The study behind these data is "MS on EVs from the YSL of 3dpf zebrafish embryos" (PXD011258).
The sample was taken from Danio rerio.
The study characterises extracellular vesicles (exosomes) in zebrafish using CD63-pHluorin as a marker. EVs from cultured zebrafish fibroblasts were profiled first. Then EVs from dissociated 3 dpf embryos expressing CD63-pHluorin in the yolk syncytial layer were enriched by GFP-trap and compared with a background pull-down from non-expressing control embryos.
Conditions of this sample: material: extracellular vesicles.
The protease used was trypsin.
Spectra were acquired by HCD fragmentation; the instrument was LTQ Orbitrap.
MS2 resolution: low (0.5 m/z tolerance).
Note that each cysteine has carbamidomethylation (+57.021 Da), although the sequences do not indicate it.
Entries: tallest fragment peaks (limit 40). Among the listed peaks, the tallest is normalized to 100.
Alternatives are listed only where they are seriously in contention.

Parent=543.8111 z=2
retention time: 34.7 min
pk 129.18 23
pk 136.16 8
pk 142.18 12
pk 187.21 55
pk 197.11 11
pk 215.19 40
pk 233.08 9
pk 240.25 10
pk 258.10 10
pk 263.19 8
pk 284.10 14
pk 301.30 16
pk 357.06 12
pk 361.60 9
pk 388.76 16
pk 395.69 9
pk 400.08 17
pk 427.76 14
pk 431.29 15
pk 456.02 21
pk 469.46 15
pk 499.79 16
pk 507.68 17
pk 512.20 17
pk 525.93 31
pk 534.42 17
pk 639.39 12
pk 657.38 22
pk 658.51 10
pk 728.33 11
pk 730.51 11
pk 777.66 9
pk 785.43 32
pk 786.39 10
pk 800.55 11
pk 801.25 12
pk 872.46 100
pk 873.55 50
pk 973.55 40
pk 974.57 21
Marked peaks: {"y(3)": 301.30, "y(7)": 657.38, "y(8)": 728.33, "y(9)": 785.43, "y(10)": 872.46, "y(11)": 973.55, "b(2)": 215.19, "y(1)-H2O": 129.18, "y(7)-H2O": 639.39, "b(2)-H2O": 197.11, "a(2)": 187.21, "b(3)-H2O or y(3)-NH3": 284.10, "y(7) iso1": 658.51, "y(10) iso1": 873.55, "y(11) iso1": 974.57}
Rank 1: ITSGAASVVGPK
How sure: confident, 99%
Modified residues: none; Molecular formula: C47H83N13O16; Mass error: -0.4 ppm; Explained intensity: 58%; Bond coverage: 6 of 11; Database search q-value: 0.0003; Protein: Protein FAM3C (fam3c, Q7ZYY4); Location: 73-84; Neutral mass: 1085.608 Da; Order not fixed by the main ion series: A6-V9, G10-K12